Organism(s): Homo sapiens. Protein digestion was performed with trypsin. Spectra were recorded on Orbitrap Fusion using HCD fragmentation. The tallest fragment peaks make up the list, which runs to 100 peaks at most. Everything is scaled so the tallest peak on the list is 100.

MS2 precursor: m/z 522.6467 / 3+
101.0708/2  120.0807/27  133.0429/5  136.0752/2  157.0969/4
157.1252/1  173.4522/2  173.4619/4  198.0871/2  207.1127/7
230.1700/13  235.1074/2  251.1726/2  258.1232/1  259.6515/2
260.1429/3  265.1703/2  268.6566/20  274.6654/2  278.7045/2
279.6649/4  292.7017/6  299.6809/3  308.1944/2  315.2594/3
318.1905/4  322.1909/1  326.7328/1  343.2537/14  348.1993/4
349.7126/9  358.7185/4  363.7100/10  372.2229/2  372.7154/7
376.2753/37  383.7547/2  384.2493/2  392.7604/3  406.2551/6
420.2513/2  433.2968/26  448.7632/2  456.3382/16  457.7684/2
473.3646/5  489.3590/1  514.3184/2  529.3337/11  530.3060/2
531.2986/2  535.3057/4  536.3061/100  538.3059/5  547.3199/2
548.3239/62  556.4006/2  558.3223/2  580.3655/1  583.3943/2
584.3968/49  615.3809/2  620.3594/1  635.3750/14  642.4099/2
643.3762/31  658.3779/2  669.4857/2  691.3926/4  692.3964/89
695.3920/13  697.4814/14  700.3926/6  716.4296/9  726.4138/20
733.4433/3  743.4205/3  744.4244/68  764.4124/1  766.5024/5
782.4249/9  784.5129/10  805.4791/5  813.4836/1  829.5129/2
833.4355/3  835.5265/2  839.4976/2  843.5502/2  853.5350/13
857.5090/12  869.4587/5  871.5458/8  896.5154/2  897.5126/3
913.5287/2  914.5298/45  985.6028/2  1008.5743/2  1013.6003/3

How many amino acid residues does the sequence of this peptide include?
10 amino acid residues.

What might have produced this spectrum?
(tmt)-LLQISSFN(deam)GK(tmt)
Confidence in the match: firm

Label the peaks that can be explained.
376.2753 -> y1 | 433.2968 -> y2 | 548.3239 -> y3 | 274.6654 -> y3^2 | 695.3920 -> y4 | 348.1993 -> y4^2 | 782.4249 -> y5 | 869.4587 -> y6 | 343.2537 -> b1 | 456.3382 -> b2 | 584.3968 -> b3 | 697.4814 -> b4 | 784.5129 -> b5 | 871.5458 -> b6 | 531.2986 -> y3-17 | 764.4124 -> y5-18 | 766.5024 -> b5-18 | 853.5350 -> b6-18 | 315.2594 -> a1 | 556.4006 -> a3 | 669.4857 -> a4 | 843.5502 -> a6 | 101.0708 -> imm Q | 120.0807 -> imm F | 230.1700 -> intact tag

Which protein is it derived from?
Ubiquitin carboxyl-terminal hydrolase 9X (USP9X, Q93008), residues 342 to 351 (other genes whose proteins hold it: 1).

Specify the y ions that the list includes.
y1, y2, y3, y4, y5 and y6.

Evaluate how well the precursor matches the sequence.
Using the theoretical m/z of 522.6483, one obtains an error of -3.0 ppm.

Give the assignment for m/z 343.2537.
The ion at m/z 343.2537 is b1, corresponding to the first residue (L), charge 1+.